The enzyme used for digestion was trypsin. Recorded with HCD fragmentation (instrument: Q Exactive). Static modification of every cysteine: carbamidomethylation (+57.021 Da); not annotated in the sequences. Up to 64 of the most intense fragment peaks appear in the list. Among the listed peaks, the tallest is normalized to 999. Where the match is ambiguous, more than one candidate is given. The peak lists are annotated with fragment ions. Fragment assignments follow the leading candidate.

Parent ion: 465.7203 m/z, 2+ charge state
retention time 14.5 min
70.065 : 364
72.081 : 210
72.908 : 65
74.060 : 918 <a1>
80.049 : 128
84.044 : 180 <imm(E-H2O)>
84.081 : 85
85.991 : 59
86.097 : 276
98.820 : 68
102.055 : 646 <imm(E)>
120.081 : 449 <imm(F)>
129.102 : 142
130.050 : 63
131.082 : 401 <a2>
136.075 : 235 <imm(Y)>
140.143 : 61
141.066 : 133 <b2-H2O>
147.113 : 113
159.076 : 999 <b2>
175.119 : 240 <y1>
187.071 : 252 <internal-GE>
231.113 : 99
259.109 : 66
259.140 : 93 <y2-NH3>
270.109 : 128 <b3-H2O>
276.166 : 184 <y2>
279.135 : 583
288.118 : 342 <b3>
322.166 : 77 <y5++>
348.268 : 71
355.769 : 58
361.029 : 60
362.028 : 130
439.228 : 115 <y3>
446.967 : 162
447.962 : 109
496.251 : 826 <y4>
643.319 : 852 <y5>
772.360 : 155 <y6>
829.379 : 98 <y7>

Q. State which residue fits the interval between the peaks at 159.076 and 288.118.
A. A residue mass of 129.043, that of glutamate (E), matches the observed gap of 129.042.

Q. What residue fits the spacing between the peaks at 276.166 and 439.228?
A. The separation is 163.062, consistent with tyrosine (Y) at residue mass 163.063.

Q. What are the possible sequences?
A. {"TGEFGYTR": "99%"}

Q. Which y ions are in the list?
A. y1, y2, y3, y4, y5, y6 and y7.